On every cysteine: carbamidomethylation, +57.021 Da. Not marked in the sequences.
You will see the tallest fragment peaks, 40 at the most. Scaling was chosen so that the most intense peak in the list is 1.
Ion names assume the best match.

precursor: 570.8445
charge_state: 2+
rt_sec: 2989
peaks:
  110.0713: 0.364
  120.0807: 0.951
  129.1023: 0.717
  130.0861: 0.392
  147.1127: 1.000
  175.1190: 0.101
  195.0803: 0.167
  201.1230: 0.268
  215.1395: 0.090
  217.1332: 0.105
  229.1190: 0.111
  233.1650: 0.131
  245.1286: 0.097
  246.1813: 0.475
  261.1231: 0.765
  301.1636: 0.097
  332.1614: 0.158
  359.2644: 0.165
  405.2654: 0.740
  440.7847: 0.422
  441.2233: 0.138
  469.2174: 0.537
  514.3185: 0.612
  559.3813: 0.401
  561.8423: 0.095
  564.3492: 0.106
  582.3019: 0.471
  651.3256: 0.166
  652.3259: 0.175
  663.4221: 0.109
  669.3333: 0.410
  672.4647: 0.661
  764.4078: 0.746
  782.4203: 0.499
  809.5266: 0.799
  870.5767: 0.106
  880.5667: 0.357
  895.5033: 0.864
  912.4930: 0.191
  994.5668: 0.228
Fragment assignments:
147.1127,y_1
120.0807,Imm-F
895.5033,b_8
809.5266,y_7
261.1231,b_2
764.4078,b_7-H2O
405.2654,y_7++
129.1023,y_1-H2O
672.4647,y_6
514.3185,y_9++
469.2174,b_4
782.4203,b_7
246.1813,y_2
582.3019,b_5
440.7847,y_8++
669.3333,b_6
559.3813,y_5
130.0861,y_1-NH3
110.0713,Imm-H
880.5667,y_8
201.1230,internal LS
994.5668,b_9
651.3256,b_6-H2O
359.2644,y_3
332.1614,b_3
441.2233,a_4
561.8423,precursor-H2O++
Rank 1: [+42.0106]-AFAHLSILVK (confidence 90%)
PTMs: acetylation on the N-terminus; Molecular formula: C55H89N13O13; Cleavages seen: 9 of 9; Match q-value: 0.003

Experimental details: The peptide ions were fragmented by HCD; the mass spectrometer was Orbitrap Fusion ETD. Origin: chemical peptide synthesis.